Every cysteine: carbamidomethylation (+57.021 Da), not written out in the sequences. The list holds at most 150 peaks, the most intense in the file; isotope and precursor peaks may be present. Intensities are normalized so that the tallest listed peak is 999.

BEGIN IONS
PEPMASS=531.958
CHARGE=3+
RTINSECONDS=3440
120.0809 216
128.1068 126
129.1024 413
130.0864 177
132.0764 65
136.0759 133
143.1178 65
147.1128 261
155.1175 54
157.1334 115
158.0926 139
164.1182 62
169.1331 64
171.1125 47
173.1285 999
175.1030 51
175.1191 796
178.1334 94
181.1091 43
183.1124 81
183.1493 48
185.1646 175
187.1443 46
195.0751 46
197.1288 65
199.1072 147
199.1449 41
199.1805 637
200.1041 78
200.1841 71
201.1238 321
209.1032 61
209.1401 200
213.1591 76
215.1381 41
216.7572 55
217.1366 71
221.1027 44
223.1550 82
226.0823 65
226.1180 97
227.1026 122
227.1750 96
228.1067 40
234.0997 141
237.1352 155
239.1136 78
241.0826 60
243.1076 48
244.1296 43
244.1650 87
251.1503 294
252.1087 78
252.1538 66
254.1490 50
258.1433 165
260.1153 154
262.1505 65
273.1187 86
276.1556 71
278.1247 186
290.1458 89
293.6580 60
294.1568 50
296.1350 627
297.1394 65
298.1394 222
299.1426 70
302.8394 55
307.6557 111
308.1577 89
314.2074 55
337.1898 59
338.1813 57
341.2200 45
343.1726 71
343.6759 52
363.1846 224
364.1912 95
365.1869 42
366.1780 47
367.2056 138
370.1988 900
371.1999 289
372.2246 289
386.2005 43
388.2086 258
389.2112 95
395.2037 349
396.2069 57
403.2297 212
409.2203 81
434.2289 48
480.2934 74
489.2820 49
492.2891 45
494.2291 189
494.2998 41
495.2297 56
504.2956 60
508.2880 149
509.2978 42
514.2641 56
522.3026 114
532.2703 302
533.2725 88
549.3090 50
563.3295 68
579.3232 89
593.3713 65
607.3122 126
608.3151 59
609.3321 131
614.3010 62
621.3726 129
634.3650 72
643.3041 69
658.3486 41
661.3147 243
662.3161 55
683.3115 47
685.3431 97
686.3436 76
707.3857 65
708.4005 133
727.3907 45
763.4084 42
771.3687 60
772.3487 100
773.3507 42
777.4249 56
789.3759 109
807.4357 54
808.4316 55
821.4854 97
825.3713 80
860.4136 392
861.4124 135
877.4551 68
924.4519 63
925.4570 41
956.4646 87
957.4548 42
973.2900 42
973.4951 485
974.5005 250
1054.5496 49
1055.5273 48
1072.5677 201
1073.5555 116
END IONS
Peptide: LIGTHVIAQEELDR (prob. 0.99)
Mods: none
Elemental formula: C69H116N20O23
Explained intensity: 33%
Cleavages seen: 9 of 13
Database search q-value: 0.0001
Protein: Macrolide-specific efflux protein (macA, B4EV79)
Residues: 135-148
Organism: Proteus mirabilis
Peak labels: y1-NH3 = 158.0926, y1 = 175.1191, a2 = 199.1805, a2 M+1 = 200.1841, b2 = 227.1750, y2-NH3 = 273.1187, int. GTH-H2O = 278.1247, y2 = 290.1458, int. GTH = 296.1350, int. GTH M+1 = 297.1394, int. THV = 338.1813, y3-NH3 = 386.2005, int. GTHV = 395.2037, int. GTHV M+1 = 396.2069, y3 = 403.2297, int. IGTH = 409.2203, b5-H2O = 504.2956, y4-H2O = 514.2641, b5 = 522.3026, b6 = 621.3726, y5-H2O = 643.3041, y5 = 661.3147, y5 M+1 = 662.3161, y6-H2O = 771.3687, y6-NH3 = 772.3487, y6-NH3 M+1 = 773.3507, y6 = 789.3759, y7 = 860.4136, y7 M+1 = 861.4124, y8-NH3 = 956.4646, y8 = 973.4951, y8 M+1 = 974.5005, y9-H2O = 1054.5496, y9-NH3 = 1055.5273, y9 = 1072.5677
Another precursor seems to contribute: HLHPEAVTVIMSEK, charge 3, m/z 530.95; its peaks: y1 = 147.1128, b2 = 251.1503, y2 = 276.1556, y3 = 363.1846, b3 = 388.2086, y4 = 494.2291, y5 = 607.3122, b5 = 614.3010, b6 = 685.3431

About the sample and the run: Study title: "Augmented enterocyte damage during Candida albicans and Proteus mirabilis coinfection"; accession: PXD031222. Organisms in this study: Candida albicans and Proteus mirabilis HI4320. Pellets were bead-beaten in SDS lysis buffer; supernatants were concentrated on C4 SPE. Proteins were reduced, alkylated, acetone-precipitated and digested with trypsin/LysC. Nano-LC on a 50 cm C18 column, positive ESI, Q Exactive HF data-dependent Top15 HCD, label-free. Sample details: strain: HI4320; medium: KBM cell culture medium; treatment: none (unconditioned medium); time: 5 h. Protein cleavage by trypsin. Which instrument? Q Exactive HF.